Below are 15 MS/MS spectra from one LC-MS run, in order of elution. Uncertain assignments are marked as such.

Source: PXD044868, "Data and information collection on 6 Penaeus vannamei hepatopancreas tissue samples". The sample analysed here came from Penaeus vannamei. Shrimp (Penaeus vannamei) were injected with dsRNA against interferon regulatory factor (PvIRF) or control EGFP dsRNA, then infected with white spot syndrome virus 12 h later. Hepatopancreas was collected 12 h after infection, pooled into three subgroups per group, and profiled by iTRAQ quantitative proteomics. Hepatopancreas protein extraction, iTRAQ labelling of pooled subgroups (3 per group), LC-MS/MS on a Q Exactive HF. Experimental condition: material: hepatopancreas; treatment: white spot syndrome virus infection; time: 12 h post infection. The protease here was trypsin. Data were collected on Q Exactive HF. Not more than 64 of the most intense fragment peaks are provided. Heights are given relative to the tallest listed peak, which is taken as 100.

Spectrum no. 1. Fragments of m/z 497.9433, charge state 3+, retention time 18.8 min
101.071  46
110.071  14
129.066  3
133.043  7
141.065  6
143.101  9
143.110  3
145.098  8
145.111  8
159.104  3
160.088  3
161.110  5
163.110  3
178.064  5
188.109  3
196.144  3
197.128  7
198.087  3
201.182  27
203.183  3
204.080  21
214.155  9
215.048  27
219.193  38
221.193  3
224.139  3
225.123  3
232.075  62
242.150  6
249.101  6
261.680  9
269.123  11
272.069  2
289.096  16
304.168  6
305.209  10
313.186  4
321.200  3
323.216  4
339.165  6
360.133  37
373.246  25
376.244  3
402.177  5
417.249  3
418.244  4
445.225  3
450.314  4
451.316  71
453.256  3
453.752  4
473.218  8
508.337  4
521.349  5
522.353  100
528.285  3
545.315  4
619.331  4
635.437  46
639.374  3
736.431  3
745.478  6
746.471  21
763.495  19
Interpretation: (itraq8)-AADGHPMGK(itraq8) - 65%
Measured neutral mass: 1490.808 Da
Fragment ions:
451.32,y1 +K(itraq8)
508.34,y2 +G
639.37,y3 +M
736.43,y4 +P
376.24,b1 +(itraq8)-A
619.33,b4 +ADG
110.07,H immonium
305.21,whole tag

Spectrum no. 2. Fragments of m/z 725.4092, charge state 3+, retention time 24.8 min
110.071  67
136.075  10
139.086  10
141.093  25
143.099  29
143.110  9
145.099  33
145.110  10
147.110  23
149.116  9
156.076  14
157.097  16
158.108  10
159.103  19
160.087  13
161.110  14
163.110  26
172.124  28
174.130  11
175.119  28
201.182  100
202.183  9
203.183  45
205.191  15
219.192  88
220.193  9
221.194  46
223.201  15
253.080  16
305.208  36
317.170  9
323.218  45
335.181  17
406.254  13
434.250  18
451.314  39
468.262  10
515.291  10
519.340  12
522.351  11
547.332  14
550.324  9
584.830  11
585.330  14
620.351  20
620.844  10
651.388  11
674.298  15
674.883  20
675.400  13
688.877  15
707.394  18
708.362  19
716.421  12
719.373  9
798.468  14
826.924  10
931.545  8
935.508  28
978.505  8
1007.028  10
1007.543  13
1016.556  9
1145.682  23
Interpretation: (itraq8)-K(itraq8)EGMNAHFEAK(itraq8) - 98%
Elemental formula: C75[13C]21H156N25[15N]3O26S
Bonds covered: 6 of 10
Measured neutral mass: 2173.206 Da
Fragment ions:
451.31,y1 +K(itraq8)
522.35,y2 +A
651.39,y3 +E
798.47,y4 +F
935.51,y5 +H
468.26,y5^2
584.83,b5^2
620.35,b6^2 +A
688.88,b7^2 +H
826.92,b9^2 +FE
110.07,H immonium
305.21,whole tag
585.33,b5^2 isotope

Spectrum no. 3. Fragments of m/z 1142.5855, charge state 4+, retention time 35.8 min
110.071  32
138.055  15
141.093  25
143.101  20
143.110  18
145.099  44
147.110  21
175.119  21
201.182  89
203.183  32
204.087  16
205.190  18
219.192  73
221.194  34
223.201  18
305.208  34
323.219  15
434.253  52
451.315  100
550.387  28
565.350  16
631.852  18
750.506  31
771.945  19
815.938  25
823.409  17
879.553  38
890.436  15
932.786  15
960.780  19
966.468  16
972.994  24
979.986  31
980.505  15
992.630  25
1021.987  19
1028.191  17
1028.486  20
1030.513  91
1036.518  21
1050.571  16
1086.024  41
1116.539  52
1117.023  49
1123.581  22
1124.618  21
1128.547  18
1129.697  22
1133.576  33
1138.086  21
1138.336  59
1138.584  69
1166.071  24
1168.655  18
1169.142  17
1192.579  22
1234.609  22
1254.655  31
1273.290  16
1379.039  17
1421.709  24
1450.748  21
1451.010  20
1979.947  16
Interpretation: (itraq8)-ESLASQSVRPAAEGQEN(deam)GDVHAEQTQGPSTAHLESLVK(itraq8) - 90%
Elemental formula: C178[13C]14H312N56[15N]2O70
Bonds covered: 17 of 37
Measured neutral mass: 4566.313 Da
Fragment ions:
451.32,y1 +K(itraq8)
550.39,y2 +V
750.51,y4 +SL
879.55,y5 +E
992.63,y6 +L
1129.70,y7 +H
565.35,y7^2
771.95,y12^2
1050.57,y17^2
1254.66,y21^2
434.25,b1 +(itraq8)-E
631.85,b9^2
815.94,b13^2
972.99,b16^2 +GQE
1030.51,b17^2 +N(deam)
1116.54,b19^2 +GD
1166.07,b20^2 +V
1234.61,b21^2 +H
823.41,b21^3
932.79,b24^3 +AEQ
966.47,b25^3 +T
1192.58,b32^3
1273.29,b34^3 +LE
1021.99,b17-NH3^2
1138.09,p-H2O^4
1138.34,p-NH3^4
110.07,H immonium
1138.58,p-NH3^4 isotope

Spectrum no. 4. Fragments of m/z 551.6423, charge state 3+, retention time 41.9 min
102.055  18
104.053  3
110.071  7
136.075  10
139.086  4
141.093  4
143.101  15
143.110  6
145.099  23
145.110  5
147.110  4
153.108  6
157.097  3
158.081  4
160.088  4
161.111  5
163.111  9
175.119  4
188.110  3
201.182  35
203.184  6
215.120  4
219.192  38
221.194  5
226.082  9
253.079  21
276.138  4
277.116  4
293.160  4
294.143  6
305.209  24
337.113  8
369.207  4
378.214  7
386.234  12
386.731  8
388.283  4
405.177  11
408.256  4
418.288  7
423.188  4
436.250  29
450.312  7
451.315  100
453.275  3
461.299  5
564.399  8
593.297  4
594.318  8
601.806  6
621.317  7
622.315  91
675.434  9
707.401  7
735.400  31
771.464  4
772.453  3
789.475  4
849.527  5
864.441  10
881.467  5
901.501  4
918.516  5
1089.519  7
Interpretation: (itraq8)-MDALEN(-nh3)QLK(itraq8) - 45%; alternatively (itraq8)-MDALENQ(-nh3)LK(itraq8) - 30%
Localization is not certain.
Measured neutral mass: 1651.905 Da
Fragment ions, assuming the first:
451.32,y1 +K(itraq8)
564.40,y2 +L
789.48,y4 +N(-nh3)Q
918.52,y5 +E
436.25,b1 +(itraq8)-M
622.32,b3 +DA
735.40,b4 +L
864.44,b5 +E
1089.52,b7 +N(-nh3)Q
675.43,y3-NH3
771.46,y4-H2O
772.45,y4-NH3
386.73,y4-NH3^2
901.50,y5-NH3
408.26,a1
594.32,a3
707.40,a4
226.08,internal N(-nh3)Q
102.06,E immonium
104.05,M immonium
305.21,whole tag

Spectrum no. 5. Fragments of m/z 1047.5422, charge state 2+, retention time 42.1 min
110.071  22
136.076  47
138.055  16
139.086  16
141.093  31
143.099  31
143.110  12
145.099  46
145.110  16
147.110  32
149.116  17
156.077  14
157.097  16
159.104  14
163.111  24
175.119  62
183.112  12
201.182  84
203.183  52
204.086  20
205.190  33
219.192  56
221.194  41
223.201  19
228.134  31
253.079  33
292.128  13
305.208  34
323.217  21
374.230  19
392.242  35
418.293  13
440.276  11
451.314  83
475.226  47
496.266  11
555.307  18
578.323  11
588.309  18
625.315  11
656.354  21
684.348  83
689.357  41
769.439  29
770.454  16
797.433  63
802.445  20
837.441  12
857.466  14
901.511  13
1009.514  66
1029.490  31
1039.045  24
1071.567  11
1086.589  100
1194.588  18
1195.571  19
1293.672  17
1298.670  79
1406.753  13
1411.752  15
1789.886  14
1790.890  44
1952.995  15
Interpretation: (itraq8)-SWGTTWGDEGYVK(itraq8) - 75%
Measured neutral mass: 2093.070 Da
Fragment ions:
451.31,y1 +K(itraq8)
1071.57,y7
392.24,b1 +(itraq8)-S
578.32,b2 +W
837.44,b5 +GTT
1195.57,b8 +WGD
1039.05,p-NH3^2
136.08,Y immonium

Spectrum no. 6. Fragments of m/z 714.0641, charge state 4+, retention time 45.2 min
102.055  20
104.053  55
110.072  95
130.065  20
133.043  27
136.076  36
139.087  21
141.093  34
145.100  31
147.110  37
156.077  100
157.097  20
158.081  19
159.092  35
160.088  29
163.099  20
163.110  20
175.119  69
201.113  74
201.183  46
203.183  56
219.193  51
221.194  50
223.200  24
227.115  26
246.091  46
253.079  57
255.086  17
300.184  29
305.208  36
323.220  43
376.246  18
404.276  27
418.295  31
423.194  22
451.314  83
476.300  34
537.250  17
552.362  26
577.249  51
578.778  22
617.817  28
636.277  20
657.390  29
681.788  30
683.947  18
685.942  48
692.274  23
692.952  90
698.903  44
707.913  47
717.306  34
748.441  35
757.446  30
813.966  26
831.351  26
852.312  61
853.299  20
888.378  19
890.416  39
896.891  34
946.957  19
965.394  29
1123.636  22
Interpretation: (itraq8)-QC(cam)HDIN(deam)EC(cam)AIDNLLC(cam)DGGQC(cam)R - 90%
Elemental formula: C105[13C]7H181N36[15N]O42S4
Bonds covered: 11 of 20
Measured neutral mass: 2852.227 Da
Fragment ions:
175.12,y1 +R
577.25,y5
692.27,y6 +D
852.31,y7 +C(cam)
965.39,y8 +L
423.19,b4^2
537.25,b6^2 +IN(deam)
681.79,b8^2 +EC(cam)
717.31,b9^2 +A
831.35,b11^2 +ID
888.38,b12^2 +N
102.06,E immonium
110.07,H immonium
133.04,C(cam) immonium

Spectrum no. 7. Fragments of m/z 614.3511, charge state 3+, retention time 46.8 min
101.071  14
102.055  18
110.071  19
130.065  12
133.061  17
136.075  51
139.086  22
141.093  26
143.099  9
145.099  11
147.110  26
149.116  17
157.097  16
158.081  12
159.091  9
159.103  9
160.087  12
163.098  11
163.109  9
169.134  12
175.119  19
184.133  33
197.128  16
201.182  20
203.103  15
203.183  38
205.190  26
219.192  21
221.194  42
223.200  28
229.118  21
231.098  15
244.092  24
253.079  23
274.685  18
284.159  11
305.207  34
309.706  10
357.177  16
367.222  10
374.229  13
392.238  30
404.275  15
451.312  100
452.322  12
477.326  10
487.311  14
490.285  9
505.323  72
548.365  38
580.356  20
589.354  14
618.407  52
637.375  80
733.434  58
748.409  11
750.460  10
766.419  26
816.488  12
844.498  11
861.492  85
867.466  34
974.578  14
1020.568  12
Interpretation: (itraq8)-SILDQLTEGEK(itraq8) - 99%
Elemental formula: C66[13C]14H137N19[15N]2O27
Bonds covered: 10 of 10
Measured neutral mass: 1840.031 Da
Fragment ions:
451.31,y1 +K(itraq8)
580.36,y2 +E
637.38,y3 +G
766.42,y4 +E
867.47,y5 +T
392.24,b1 +(itraq8)-S
505.32,b2 +I
618.41,b3 +L
733.43,b4 +D
861.49,b5 +Q
974.58,b6 +L
748.41,y4-H2O
487.31,b2-H2O
477.33,a2
357.18,internal LDQ
101.07,Q immonium
102.06,E immonium

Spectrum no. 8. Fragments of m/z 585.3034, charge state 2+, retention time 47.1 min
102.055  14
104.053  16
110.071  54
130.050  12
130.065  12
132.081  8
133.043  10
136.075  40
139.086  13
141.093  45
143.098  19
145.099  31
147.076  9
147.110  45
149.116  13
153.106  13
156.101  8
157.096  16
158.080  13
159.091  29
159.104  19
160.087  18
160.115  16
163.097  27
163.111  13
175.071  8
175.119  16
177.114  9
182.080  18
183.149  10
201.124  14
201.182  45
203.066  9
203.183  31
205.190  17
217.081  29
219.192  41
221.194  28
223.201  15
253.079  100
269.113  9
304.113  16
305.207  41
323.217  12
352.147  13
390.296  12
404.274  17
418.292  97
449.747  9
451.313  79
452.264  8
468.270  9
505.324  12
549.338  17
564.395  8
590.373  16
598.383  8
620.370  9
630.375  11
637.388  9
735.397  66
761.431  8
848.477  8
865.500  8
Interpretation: (itraq8)-LMADISDT - 95%
Elemental formula: C42[13C]7H84N11[15N]O18S
Bonds covered: 5 of 7
Measured neutral mass: 1168.592 Da
Fragment ions:
418.29,b1 +(itraq8)-L
549.34,b2 +M
620.37,b3 +A
735.40,b4 +D
848.48,b5 +I
102.06,y1-H2O
217.08,y2-H2O
304.11,y3-H2O
390.30,a1
104.05,M immonium

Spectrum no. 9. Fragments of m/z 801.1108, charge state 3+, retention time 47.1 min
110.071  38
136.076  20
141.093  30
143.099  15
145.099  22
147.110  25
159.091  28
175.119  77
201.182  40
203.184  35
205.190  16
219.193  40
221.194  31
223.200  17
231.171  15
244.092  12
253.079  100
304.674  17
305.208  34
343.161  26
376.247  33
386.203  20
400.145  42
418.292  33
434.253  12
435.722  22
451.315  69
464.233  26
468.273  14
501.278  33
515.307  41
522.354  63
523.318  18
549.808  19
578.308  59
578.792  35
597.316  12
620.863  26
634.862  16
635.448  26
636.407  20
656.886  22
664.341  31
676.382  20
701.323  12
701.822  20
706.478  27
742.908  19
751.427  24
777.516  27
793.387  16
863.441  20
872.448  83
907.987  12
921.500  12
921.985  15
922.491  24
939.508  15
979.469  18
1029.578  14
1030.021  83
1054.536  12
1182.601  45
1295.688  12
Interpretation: (itraq8)-AFLDTSN(deam)QIGGDVAAIAK(itraq8) as its M+1 isotope - 90%
Elemental formula: C92[13C]14H174N26[15N]2O34
Bonds covered: 13 of 17
Measured neutral mass: 2400.311 Da (M+1 peak)
Fragment ions:
451.32,y1 +K(itraq8)
522.35,y2 +A
635.45,y3 +I
706.48,y4 +A
777.52,y5 +A
376.25,b1 +(itraq8)-A
523.32,b2 +F
636.41,b3 +L
751.43,b4 +D
939.51,b6 +TS
1054.54,b7 +N(deam)
1182.60,b8 +Q
1295.69,b9 +I
921.50,b6-H2O
343.16,internal IGGD

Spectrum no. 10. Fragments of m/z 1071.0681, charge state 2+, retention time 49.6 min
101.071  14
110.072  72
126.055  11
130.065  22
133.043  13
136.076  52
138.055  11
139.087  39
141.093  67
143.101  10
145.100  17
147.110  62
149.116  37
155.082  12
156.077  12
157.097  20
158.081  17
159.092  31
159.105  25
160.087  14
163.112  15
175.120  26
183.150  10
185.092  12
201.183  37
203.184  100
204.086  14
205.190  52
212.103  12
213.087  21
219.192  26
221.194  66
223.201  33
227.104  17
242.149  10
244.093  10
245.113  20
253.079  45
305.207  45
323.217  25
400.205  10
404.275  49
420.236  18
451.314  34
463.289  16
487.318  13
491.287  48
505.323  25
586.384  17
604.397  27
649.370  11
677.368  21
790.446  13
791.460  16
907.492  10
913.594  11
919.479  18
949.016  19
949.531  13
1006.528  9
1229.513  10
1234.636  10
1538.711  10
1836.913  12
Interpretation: (itraq8)-WWIESVETK(itraq8)EPE - 65%
Measured neutral mass: 2140.122 Da
Fragment ions:
245.11,y2 +PE
907.49,y5 +TK(itraq8)E
491.29,b1 +(itraq8)-W
677.37,b2 +W
790.45,b3 +I
1006.53,b5 +ES
1234.64,b7 +VE
949.02,b10^2 +TK(itraq8)E
227.10,y2-H2O
463.29,a1
649.37,a2
159.09,W immonium

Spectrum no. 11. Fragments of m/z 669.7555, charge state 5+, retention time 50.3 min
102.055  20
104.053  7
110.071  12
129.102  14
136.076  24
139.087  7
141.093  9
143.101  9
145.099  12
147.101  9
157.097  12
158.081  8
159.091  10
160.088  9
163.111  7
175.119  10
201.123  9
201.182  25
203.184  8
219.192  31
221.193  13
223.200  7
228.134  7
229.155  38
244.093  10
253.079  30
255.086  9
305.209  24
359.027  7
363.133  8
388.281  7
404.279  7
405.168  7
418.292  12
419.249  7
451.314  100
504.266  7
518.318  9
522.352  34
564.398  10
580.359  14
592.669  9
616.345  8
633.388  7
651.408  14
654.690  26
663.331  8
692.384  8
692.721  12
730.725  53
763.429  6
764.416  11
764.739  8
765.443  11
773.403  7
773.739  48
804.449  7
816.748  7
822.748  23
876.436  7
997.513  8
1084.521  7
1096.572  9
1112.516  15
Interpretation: (itraq8)-K(itraq8)LEGEMQTLHADLDEM(ox)LNEAK(itraq8) as its M+1 isotope - 75%; alternatively (itraq8)-K(itraq8)LEGEM(ox)QTLHADLDEMLNEAK(itraq8) as its M+1 isotope - 10%
Localization is not certain.
Measured neutral mass: 3343.741 Da (M+1 peak)
Fragment ions, assuming the first:
451.31,y1 +K(itraq8)
522.35,y2 +A
765.44,y4 +NE
763.43,b8^2
592.67,b10^3 +LH
616.35,b11^3 +A
654.69,b12^3 +D
692.38,b13^3 +L
730.73,b14^3 +D
773.74,b15^3 +E
822.75,b16^3 +M(ox)
633.39,y3-H2O
102.06,E immonium
104.05,M immonium
110.07,H immonium
692.72,b13^3 isotope

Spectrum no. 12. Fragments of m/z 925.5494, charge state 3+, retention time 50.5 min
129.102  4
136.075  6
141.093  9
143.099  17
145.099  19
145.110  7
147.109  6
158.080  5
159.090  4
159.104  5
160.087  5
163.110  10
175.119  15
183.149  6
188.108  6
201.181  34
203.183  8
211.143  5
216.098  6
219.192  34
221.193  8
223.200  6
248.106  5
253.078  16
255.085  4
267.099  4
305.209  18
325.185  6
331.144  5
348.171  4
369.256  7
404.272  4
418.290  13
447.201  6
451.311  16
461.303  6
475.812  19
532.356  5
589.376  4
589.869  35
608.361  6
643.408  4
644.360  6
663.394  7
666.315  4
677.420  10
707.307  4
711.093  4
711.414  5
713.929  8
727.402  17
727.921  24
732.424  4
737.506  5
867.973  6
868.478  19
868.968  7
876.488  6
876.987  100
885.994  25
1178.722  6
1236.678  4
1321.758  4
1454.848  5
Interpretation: (itraq8)-K(itraq8)VNIDFEPFK(itraq8)PINTSL - 70%
Measured neutral mass: 2773.626 Da
Fragment ions:
644.36,y6
737.51,b1 +(itraq8)-K(itraq8)
369.26,b1^2
475.81,b3^2 +VN
532.36,b4^2 +I
1178.72,b5 +D
589.87,b5^2
663.39,b6^2 +F
1454.85,b7 +E
727.92,b7^2
305.21,whole tag

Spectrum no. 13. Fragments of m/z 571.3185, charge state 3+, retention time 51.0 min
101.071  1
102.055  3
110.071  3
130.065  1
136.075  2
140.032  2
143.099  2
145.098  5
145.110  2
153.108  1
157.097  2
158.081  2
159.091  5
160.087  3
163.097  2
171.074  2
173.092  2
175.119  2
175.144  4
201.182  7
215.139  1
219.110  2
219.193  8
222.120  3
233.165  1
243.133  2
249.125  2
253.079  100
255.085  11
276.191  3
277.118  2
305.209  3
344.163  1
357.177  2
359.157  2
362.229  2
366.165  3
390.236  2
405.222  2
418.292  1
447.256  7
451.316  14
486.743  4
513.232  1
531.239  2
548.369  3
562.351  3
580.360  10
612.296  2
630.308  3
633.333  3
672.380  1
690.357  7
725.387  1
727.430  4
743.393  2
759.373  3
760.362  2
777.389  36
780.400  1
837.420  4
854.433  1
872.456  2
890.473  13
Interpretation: TATEQVIELFEK(itraq8) - 99%
Elemental formula: C70[13C]7H126N17[15N]O25
Bonds covered: 7 of 11
Measured neutral mass: 1710.934 Da
Fragment ions:
451.32,y1 +K(itraq8)
580.36,y2 +E
727.43,y3 +F
173.09,b2 +TA
531.24,b5 +TEQ
630.31,b6 +V
743.39,b7 +I
562.35,y2-H2O
513.23,b5-H2O
612.30,b6-H2O
725.39,b7-H2O
854.43,b8-H2O
145.10,a2
101.07,Q immonium
102.06,E immonium
305.21,whole tag

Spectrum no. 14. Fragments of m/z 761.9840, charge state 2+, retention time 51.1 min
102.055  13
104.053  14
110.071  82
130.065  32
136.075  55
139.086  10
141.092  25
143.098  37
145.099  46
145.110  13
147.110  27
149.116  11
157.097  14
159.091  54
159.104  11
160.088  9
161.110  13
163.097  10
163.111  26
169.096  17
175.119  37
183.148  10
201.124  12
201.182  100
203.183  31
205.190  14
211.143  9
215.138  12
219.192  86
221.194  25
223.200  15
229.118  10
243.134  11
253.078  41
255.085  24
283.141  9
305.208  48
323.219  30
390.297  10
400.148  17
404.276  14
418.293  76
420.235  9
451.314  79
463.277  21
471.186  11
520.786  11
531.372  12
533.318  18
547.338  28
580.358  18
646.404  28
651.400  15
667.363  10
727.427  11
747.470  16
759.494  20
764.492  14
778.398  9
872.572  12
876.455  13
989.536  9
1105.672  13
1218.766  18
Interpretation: (itraq8)-IEVILAEK(itraq8) - 99%
Elemental formula: C56[13C]14H123N15[15N]2O19
Bonds covered: 7 of 7
Measured neutral mass: 1521.953 Da
Fragment ions:
451.31,y1 +K(itraq8)
580.36,y2 +E
651.40,y3 +A
1105.67,y7
418.29,b1 +(itraq8)-I
547.34,b2 +E
646.40,b3 +V
759.49,b4 +I
872.57,b5 +L
390.30,a1
102.06,E immonium

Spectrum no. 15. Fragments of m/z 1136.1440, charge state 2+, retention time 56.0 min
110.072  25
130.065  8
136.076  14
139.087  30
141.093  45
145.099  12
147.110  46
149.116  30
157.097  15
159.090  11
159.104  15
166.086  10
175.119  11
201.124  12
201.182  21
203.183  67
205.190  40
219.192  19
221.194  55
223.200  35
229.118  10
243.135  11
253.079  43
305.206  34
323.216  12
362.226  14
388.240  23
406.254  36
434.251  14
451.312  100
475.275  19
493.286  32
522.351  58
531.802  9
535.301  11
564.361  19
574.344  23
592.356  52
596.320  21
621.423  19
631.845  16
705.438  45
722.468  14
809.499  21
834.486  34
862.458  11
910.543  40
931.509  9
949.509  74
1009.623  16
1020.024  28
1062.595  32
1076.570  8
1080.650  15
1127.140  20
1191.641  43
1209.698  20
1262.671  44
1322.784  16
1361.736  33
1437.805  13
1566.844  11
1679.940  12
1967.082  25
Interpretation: (itraq8)-TSVLEDIEAVTSTVAK(itraq8) - 99%
Elemental formula: C85[13C]14H171N23[15N]2O34
Bonds covered: 15 of 15
Measured neutral mass: 2270.273 Da
Fragment ions:
451.31,y1 +K(itraq8)
522.35,y2 +A
621.42,y3 +V
722.47,y4 +T
809.50,y5 +S
910.54,y6 +T
1009.62,y7 +V
1080.65,y8 +A
1209.70,y9 +E
1322.78,y10 +I
1437.81,y11 +D
1566.84,y12 +E
1679.94,y13 +L
406.25,b1 +(itraq8)-T
493.29,b2 +S
592.36,b3 +V
705.44,b4 +L
834.49,b5 +E
949.51,b6 +D
1062.60,b7 +I
1191.64,b8 +E
1262.67,b9 +A
1361.74,b10 +V
475.28,b2-H2O
574.34,b3-H2O
931.51,b6-H2O
564.36,a3
1127.14,p-H2O^2
201.12,internal VT
229.12,internal DI
243.14,internal LE